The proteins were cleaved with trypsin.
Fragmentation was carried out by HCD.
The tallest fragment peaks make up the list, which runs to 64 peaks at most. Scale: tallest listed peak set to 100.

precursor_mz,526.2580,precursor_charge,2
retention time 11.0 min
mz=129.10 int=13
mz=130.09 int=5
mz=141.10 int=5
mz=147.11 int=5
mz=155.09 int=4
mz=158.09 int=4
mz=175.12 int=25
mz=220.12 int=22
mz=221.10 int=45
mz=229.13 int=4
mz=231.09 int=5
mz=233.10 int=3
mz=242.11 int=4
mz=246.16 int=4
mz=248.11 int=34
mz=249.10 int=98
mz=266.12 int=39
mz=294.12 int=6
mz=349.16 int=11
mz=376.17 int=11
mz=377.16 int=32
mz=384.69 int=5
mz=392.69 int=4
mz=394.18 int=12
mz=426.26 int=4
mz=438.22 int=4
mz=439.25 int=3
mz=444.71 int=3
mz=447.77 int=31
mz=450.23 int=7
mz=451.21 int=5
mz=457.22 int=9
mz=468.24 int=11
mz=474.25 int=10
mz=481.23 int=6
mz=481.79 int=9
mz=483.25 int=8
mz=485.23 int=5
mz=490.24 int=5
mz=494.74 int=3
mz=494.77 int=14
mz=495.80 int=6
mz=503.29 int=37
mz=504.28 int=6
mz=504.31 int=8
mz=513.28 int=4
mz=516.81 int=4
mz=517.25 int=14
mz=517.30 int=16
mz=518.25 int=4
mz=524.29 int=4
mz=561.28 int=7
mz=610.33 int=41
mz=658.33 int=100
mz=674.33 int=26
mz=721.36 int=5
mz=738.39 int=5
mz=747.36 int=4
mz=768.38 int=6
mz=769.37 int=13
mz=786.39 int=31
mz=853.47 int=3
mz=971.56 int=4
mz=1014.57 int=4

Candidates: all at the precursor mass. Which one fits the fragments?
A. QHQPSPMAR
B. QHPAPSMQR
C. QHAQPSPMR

Candidate A: QHQPSPMAR. The b and y ions that match come to 8 for A, 3 for B and 4 for C.

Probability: 0.99
Identified fragments: y1-NH3 158.09, y1 175.12, y2-NH3 229.13, y2 246.16, b2-H2O 248.11, b2-NH3 249.10, b2 266.12, b3-H2O 376.17, b3-NH3 377.16, y7-H2O^2 384.69, b3 394.18, y4-NH3 457.22, y4 474.25, parent-H2O^2 517.25, y5 561.28, y6 658.33, y7-H2O 768.38, y7-NH3 769.37, y7 786.39